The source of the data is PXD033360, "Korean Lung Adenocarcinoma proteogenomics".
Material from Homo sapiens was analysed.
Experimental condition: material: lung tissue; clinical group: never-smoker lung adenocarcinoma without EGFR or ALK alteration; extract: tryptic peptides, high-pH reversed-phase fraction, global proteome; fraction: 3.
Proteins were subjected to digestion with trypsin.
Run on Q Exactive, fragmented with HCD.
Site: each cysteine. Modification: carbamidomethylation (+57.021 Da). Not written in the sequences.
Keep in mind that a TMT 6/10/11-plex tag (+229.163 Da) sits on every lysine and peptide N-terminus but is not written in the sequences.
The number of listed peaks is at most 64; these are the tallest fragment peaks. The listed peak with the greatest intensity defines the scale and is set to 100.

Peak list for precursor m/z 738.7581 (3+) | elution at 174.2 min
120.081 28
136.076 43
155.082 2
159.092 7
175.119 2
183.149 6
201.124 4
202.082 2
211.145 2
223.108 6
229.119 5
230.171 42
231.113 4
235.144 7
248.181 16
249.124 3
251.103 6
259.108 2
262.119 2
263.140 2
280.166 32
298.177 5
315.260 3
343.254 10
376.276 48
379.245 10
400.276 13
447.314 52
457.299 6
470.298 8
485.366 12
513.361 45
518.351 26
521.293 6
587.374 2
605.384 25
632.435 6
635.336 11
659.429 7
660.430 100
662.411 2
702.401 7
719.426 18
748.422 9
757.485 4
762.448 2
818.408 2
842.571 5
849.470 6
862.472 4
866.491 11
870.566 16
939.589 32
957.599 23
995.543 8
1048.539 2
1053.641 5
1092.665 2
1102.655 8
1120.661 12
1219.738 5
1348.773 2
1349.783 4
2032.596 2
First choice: IGIFPISYVEFNSAAK
Reliability: 99%
Other candidates: nothing close
Modifications: only the fixed ones
Theoretical neutral mass: 2213.2502 Da
From protein: E3 ubiquitin-protein ligase SH3RF1 (SH3RF1, Q7Z6J0)
Species: Homo sapiens
Precursor neutral mass: 2213.252 Da
Ions assigned:
376.276  y1
447.314  y2
518.351  y3
605.384  y4
719.426  y5
866.491  y6
995.543  y7
343.254  b1
400.276  b2
513.361  b3
660.430  b4
757.485  b5
870.566  b6
957.599  b7
1120.661  b8
1219.738  b9
1348.773  b10
587.374  y4-H2O
702.401  y5-NH3
849.470  y6-NH3
939.589  b7-H2O
1102.655  b8-H2O
315.260  a1
485.366  a3
632.435  a4
842.571  a6
1092.665  a8
183.149  internal PI-CO
201.124  internal IS
202.082  internal NS
211.145  internal PI
223.108  internal SY-CO
229.119  internal VE
235.144  internal YV-CO
251.103  internal SY
262.119  internal FN
263.140  internal YV
280.166  internal PIS-H2O
298.177  internal PIS
120.081  immonium F
136.076  immonium Y
230.171  whole tag